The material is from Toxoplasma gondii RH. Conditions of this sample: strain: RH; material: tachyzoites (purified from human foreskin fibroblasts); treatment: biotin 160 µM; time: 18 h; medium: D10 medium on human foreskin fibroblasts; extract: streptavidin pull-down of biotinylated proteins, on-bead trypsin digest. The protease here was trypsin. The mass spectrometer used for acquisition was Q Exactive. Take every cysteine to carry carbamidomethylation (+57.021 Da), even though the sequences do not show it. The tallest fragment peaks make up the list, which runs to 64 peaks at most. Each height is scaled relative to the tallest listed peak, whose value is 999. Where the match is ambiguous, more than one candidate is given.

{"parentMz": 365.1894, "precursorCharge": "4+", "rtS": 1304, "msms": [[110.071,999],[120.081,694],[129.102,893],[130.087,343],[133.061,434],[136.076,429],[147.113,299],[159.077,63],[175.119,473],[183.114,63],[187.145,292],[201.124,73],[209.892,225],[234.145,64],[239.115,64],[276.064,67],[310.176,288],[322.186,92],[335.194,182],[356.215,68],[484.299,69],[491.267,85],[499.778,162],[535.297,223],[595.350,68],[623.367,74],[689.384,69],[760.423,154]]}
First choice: DCIAQARPVHYK (0.99)
Modified residues: only the fixed ones
Theoretical neutral mass: 1456.7245 Da
Matched intensity: 55%
Cleavages seen: 6 of 11
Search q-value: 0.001
Observed mass: 1456.728 Da
Labelled peaks: H immonium = 110.07, y1-H2O = 129.10, y1-NH3 = 130.09, Y immonium = 136.08, y1 = 147.11, b2 = 276.06, y2 = 310.18, y5++ = 322.19, y8-NH3++ = 491.27, y8++ = 499.78, y9++ = 535.30